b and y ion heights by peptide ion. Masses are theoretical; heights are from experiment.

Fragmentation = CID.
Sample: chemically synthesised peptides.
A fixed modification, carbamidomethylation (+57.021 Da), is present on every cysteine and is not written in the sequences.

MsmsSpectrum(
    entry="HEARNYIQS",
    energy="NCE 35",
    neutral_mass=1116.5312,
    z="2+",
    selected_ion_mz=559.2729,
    peakList={234.108: (50, "y2"), 267.109: (60, "b2"), 386.180: (50, "b6(2+)"), 442.722: (170, "b7(2+)"), 506.752: (999, "b8(2+)"), 510.256: (90, "y4"), 771.353: (50, "b6"), 780.400: (10, "y6"), 851.437: (170, "y7"), 884.437: (230, "b7"), 980.480: (70, "y8")}
)

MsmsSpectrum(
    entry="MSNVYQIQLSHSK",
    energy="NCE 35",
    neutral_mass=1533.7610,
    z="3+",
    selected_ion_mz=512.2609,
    peakList={219.080: (40, "b2"), 234.145: (20, "y2"), 333.123: (20, "b3"), 371.204: (10, "y3"), 406.735: (30, "y7(2+)"), 432.191: (40, "b4"), 458.236: (60, "y4"), 470.764: (20, "y8(2+)"), 552.296: (150, "y9(2+)"), 571.320: (80, "y5"), 595.254: (30, "b5"), 601.830: (110, "y10(2+)"), 651.319: (40, "b11(2+)"), 658.852: (519, "y11(2+)"), 694.835: (60, "b12(2+)"), 699.378: (100, "y6"), 702.367: (999, "y12(2+)"), 723.313: (60, "b6"), 812.462: (40, "y7"), 940.521: (10, "y8"), 1103.584: (10, "y9")}
)

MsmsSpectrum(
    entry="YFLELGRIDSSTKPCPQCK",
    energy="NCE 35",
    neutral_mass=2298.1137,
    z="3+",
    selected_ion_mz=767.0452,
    peakList={307.143: (45, "y2"), 311.139: (121, "b2"), 395.173: (76, "y6(2+)"), 424.223: (45, "b3"), 435.202: (45, "y3"), 440.240: (15, "b7(2+)"), 459.220: (76, "y7(2+)"), 496.782: (61, "b8(2+)"), 509.744: (30, "y8(2+)"), 532.255: (272, "y4"), 553.266: (136, "b4"), 554.295: (61, "b9(2+)"), 596.776: (515, "y10(2+)"), 597.811: (45, "b10(2+)"), 641.327: (121, "b11(2+)"), 654.290: (121, "y11(2+)"), 666.350: (121, "b5"), 691.851: (151, "b12(2+)"), 692.285: (242, "y5"), 710.832: (182, "y12(2+)"), 723.371: (363, "b6"), 755.899: (651, "b13(2+)"), 789.338: (999, "y6"), 804.425: (106, "b14(2+)"), 817.393: (151, "y14(2+)"), 873.935: (348, "y15(2+)"), 879.472: (106, "b7"), 884.440: (61, "b15(2+)"), 917.433: (91, "y7"), 932.967: (76, "b16(2+)"), 938.456: (333, "y16(2+)"), 992.556: (91, "b8"), 994.998: (833, "y17(2+)"), 996.996: (76, "b17(2+)"), 1018.481: (76, "y8"), 1068.532: (151, "y18(2+)"), 1077.011: (136, "b18(2+)"), 1105.513: (15, "y9"), 1107.583: (394, "b9"), 1192.545: (61, "y10"), 1194.615: (91, "b10"), 1281.647: (61, "b11"), 1307.572: (15, "y11"), 1382.695: (151, "b12"), 1510.790: (30, "b13")}
)

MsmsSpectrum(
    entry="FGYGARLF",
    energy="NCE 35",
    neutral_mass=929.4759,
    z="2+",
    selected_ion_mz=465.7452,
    peakList={166.086: (100, "y1"), 205.097: (260, "b2"), 279.170: (60, "y2"), 363.700: (659, "y6(2+)"), 368.160: (280, "b3"), 383.206: (90, "b7(2+)"), 392.211: (30, "y7(2+)"), 425.182: (70, "b4"), 435.271: (140, "y3"), 496.219: (60, "b5"), 506.309: (200, "y4"), 563.330: (999, "y5"), 652.320: (70, "b6"), 726.393: (629, "y6"), 765.404: (200, "b7"), 783.415: (240, "y7")}
)

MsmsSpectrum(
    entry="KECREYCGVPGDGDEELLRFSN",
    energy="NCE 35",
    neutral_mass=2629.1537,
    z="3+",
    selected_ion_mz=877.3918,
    peakList={367.161: (20, "y3"), 433.695: (20, "b6(2+)"), 513.710: (30, "b7(2+)"), 523.262: (80, "y4"), 542.221: (60, "b8(2+)"), 574.277: (30, "b4"), 591.755: (849, "b9(2+)"), 636.346: (70, "y5"), 640.282: (50, "b10(2+)"), 668.792: (30, "b11(2+)"), 703.319: (30, "b5"), 724.836: (999, "y13(2+)"), 726.306: (360, "b12(2+)"), 749.430: (70, "y6"), 754.816: (10, "b13(2+)"), 774.370: (30, "y14(2+)"), 802.881: (10, "y15(2+)"), 812.330: (200, "b14(2+)"), 866.383: (60, "b6"), 941.373: (60, "b16(2+)"), 997.915: (40, "b17(2+)"), 1007.516: (140, "y8"), 1026.413: (20, "b7"), 1054.457: (100, "b18(2+)"), 1083.435: (50, "b8"), 1122.543: (20, "y9"), 1132.507: (100, "b19(2+)"), 1179.564: (240, "y10"), 1182.503: (769, "b9"), 1187.015: (80, "y20(2+)"), 1206.041: (30, "b20(2+)"), 1249.557: (40, "b21(2+)"), 1251.537: (90, "y21(2+)"), 1294.591: (20, "y11"), 1351.612: (30, "y12"), 1448.665: (400, "y13")}
)

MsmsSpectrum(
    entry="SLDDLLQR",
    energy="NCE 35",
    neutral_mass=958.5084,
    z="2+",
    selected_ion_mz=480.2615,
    peakList={175.119: (90, "y1"), 201.123: (270, "b2"), 303.178: (190, "y2"), 316.150: (100, "b3"), 380.203: (20, "y6(2+)"), 416.262: (320, "y3"), 431.177: (60, "b4"), 436.745: (30, "y7(2+)"), 529.346: (90, "y4"), 544.261: (130, "b5"), 644.373: (160, "y5"), 657.345: (100, "b6"), 759.400: (999, "y6"), 785.404: (70, "b7")}
)

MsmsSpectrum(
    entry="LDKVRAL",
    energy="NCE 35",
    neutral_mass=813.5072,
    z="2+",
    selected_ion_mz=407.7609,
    peakList={203.139: (20, "y2"), 229.118: (160, "b2"), 229.658: (10, "y4(2+)"), 293.705: (999, "y5(2+)"), 306.695: (40, "b5(2+)"), 342.214: (150, "b6(2+)"), 351.219: (749, "y6(2+)"), 357.213: (40, "b3"), 359.240: (260, "y3"), 456.282: (100, "b4"), 458.309: (629, "y4"), 586.404: (420, "y5"), 612.383: (30, "b5"), 683.420: (30, "b6"), 701.430: (150, "y6")}
)

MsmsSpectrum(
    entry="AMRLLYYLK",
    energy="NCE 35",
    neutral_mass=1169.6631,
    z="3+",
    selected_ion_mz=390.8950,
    peakList={130.602: (50, "y2(2+)"), 147.113: (83, "y1"), 203.085: (33, "b2"), 212.134: (50, "y3(2+)"), 236.639: (50, "b4(2+)"), 260.197: (100, "y2"), 293.181: (682, "b5(2+)"), 350.207: (33, "y5(2+)"), 359.186: (83, "b3"), 374.712: (216, "b6(2+)"), 423.260: (516, "y3"), 456.244: (50, "b7(2+)"), 472.270: (117, "b4"), 484.800: (766, "y7(2+)"), 512.786: (17, "b8(2+)"), 550.320: (549, "y8(2+)"), 585.354: (283, "b5"), 586.324: (999, "y4"), 699.408: (33, "y5"), 748.417: (33, "b6")}
)

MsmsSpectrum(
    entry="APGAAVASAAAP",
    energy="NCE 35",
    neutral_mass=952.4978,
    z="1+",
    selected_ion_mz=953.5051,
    peakList={297.156: (10, "b4"), 368.193: (30, "b5"), 467.261: (70, "b6"), 538.298: (50, "b7"), 625.330: (60, "b8"), 696.367: (250, "b9"), 767.405: (999, "b10"), 838.442: (130, "b11")}
)

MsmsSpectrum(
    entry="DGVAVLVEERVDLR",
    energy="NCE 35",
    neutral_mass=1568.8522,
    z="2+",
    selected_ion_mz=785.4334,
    peakList={272.124: (20, "b3"), 288.203: (460, "y2"), 343.161: (30, "b4"), 442.230: (20, "b5"), 502.298: (20, "y4"), 555.314: (20, "b6"), 641.836: (20, "b12(2+)"), 649.875: (30, "y11(2+)"), 654.382: (20, "b7"), 658.399: (50, "y5"), 698.378: (10, "b13(2+)"), 727.920: (509, "y13(2+)"), 912.467: (20, "b9"), 916.485: (10, "y7"), 1015.553: (20, "y8"), 1068.568: (30, "b10"), 1128.637: (10, "y9"), 1167.637: (180, "b11"), 1282.664: (999, "b12"), 1395.748: (40, "b13")}
)

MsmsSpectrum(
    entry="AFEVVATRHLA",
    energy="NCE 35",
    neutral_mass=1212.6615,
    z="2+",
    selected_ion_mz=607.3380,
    peakList={203.139: (30, "y2"), 219.113: (140, "b2"), 299.177: (10, "y5(2+)"), 334.696: (10, "y6(2+)"), 340.198: (100, "y3"), 348.155: (270, "b3"), 384.230: (50, "y7(2+)"), 433.764: (130, "y8(2+)"), 437.743: (40, "b8(2+)"), 447.224: (290, "b4"), 496.299: (160, "y4"), 498.285: (280, "y9(2+)"), 506.272: (639, "b9(2+)"), 546.292: (160, "b5"), 562.814: (999, "b10(2+)"), 571.819: (200, "y10(2+)"), 597.347: (230, "y5"), 617.329: (30, "b6"), 668.384: (709, "y6"), 718.377: (50, "b7"), 767.452: (639, "y7"), 866.521: (170, "y8"), 874.478: (340, "b8"), 995.563: (100, "y9"), 1011.537: (270, "b9")}
)

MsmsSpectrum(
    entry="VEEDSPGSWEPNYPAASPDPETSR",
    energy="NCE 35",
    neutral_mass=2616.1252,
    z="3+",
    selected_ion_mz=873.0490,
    peakList={295.151: (20, "y5(2+)"), 358.161: (30, "b3"), 363.199: (20, "y3"), 444.707: (40, "y8(2+)"), 473.188: (50, "b4"), 480.225: (30, "y9(2+)"), 492.241: (40, "y4"), 515.744: (10, "y10(2+)"), 560.220: (140, "b5"), 564.270: (450, "y11(2+)"), 589.294: (200, "y5"), 645.802: (110, "y12(2+)"), 657.273: (50, "b6"), 704.321: (20, "y6"), 714.294: (50, "b7"), 751.350: (629, "y14(2+)"), 801.374: (629, "y7"), 815.871: (999, "y15(2+)"), 888.406: (330, "y8"), 952.427: (180, "y17(2+)"), 959.443: (160, "y9"), 980.937: (60, "y18(2+)"), 987.405: (509, "b9"), 1029.464: (589, "y19(2+)"), 1030.480: (210, "y10"), 1072.980: (100, "y20(2+)"), 1116.448: (569, "b10"), 1127.533: (330, "y11"), 1130.493: (100, "y21(2+)"), 1195.014: (20, "y22(2+)"), 1213.501: (40, "b11"), 1290.596: (20, "y12"), 1327.544: (80, "b12"), 1404.639: (20, "y13"), 1490.607: (220, "b13"), 1501.692: (10, "y14"), 1816.766: (20, "b17")}
)

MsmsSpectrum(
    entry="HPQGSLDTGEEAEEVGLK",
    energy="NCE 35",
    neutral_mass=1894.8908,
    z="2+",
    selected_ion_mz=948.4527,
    peakList={317.218: (12, "y3"), 363.178: (12, "b3"), 416.287: (48, "y4"), 545.329: (36, "y5"), 620.315: (24, "b6"), 638.799: (24, "y12(2+)"), 676.292: (12, "b13(2+)"), 735.342: (60, "b7"), 740.813: (24, "b14(2+)"), 745.409: (60, "y7"), 767.368: (24, "y15(2+)"), 790.347: (24, "b15(2+)"), 818.858: (24, "b16(2+)"), 831.397: (72, "y16(2+)"), 836.390: (24, "b8"), 874.452: (60, "y8"), 875.400: (60, "b17(2+)"), 879.923: (999, "y17(2+)"), 893.411: (24, "b9"), 1022.454: (12, "b10"), 1060.516: (60, "y10"), 1151.496: (24, "b11"), 1161.563: (205, "y11"), 1276.590: (48, "y12"), 1351.576: (12, "b13"), 1389.674: (24, "y13"), 1480.619: (48, "b14"), 1533.728: (301, "y15"), 1579.687: (36, "b15"), 1661.786: (229, "y16"), 1749.793: (12, "b17")}
)